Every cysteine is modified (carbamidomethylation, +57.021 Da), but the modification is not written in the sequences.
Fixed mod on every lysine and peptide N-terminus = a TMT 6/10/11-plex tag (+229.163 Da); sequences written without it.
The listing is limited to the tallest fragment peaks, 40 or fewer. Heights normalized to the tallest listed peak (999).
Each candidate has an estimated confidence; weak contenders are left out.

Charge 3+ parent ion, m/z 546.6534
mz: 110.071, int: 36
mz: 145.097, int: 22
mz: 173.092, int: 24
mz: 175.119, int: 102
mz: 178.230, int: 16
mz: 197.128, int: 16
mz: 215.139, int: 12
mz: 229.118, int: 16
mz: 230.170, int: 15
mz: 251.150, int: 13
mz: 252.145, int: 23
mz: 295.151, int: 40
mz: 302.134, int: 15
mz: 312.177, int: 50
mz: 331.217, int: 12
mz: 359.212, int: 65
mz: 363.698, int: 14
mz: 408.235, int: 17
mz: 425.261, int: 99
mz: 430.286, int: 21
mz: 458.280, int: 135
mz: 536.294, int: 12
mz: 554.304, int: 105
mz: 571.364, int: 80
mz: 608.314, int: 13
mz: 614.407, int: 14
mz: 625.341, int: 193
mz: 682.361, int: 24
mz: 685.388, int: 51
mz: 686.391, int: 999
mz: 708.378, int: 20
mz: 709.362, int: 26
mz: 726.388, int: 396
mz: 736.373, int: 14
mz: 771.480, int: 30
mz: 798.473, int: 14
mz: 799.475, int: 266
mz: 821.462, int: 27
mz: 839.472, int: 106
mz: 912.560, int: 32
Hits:
1. EVLDILTAELHR - very high
Formula: C70[13C]4H125N18[15N]O22
Calculated mass: 1636.9351 Da
Mass error: +2.0 ppm
Intensity explained: 95%
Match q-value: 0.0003
Measured neutral mass: 1636.938 Da
Order taken from the database: none
Annotated peaks: 110.07 is imm(H), 145.10 is int(TA-CO), 173.09 is int(TA), 175.12 is y1, 197.13 is int(LT-H2O), 215.14 is int(LT), 229.12 is int(LD), 230.17 is tag ion, 251.15 is int(LH), 295.15 is y2-NH3, 302.13 is int(TAE), 312.18 is y2, 331.22 is a1, 359.21 is b1, 363.70 is y6++, 408.24 is y3-NH3, 425.26 is y3, 430.29 is a2, 458.28 is b2, 536.29 is y4-H2O, 554.30 is y4, 571.36 is b3, 608.31 is y5-NH3, 625.34 is y5, 686.39 is b4, 708.38 is y6-H2O, 709.36 is y6-NH3, 726.39 is y6, 771.48 is a5, 799.48 is b5, 821.46 is y7-H2O, 839.47 is y7, 912.56 is b6

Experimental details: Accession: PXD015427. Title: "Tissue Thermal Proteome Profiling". The analysed material came from Rattus norvegicus. The digest was prepared with trypsin. Setup: Q Exactive, HCD.